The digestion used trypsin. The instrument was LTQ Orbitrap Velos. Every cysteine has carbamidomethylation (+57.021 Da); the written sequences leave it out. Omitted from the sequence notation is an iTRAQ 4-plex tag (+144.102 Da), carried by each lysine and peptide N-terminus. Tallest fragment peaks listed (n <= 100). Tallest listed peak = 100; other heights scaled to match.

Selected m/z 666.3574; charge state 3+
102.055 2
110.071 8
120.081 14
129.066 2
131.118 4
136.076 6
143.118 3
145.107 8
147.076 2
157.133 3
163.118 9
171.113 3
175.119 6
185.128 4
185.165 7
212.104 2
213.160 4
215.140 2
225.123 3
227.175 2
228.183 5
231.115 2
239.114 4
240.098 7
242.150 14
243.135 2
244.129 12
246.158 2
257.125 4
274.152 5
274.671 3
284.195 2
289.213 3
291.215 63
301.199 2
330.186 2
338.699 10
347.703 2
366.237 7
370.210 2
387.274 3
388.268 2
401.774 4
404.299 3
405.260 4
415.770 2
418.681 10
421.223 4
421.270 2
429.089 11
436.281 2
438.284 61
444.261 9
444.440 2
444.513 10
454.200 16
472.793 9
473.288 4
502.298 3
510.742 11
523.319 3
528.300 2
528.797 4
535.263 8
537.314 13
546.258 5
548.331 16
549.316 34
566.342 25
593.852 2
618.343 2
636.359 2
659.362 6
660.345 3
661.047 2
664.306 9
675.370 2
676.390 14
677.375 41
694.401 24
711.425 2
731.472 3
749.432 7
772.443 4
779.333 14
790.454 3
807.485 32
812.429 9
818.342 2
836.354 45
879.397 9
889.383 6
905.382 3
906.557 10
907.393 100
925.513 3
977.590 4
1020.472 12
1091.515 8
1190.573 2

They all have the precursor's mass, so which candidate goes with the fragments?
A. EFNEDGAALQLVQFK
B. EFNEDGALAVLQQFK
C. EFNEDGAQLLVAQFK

Option B, EFNEDGALAVLQQFK. The b and y ion matches total 12 for A, 18 for B and 10 for C.

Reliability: very high, 99%
Ions assigned: E immonium 102.06, F immonium 120.08, internal GA 129.07, internal AV-CO 143.12, internal AL-CO 157.13, internal AV 171.11, internal AL 185.13, internal VL-CO 185.17, internal VL 213.16, internal LQ 242.15, a1 246.16, internal QQ 257.13, b1 274.15, internal LAV 284.20, y1 291.22, y4²⁺ 347.70, internal LQQ 370.21, b2 421.22, y2 438.28, b3 535.26, y3-H2O 548.33, y3-NH3 549.32, y3 566.34, b4 664.31, y4-H2O 676.39, y4-NH3 677.38, y4 694.40, b5 779.33, y5-NH3 790.45, y5 807.49, b6-H2O 818.34, b6 836.35, a7 879.40, b7-H2O 889.38, y6 906.56, b7 907.39, y7 977.59, b8 1020.47, b9 1091.52, b10 1190.57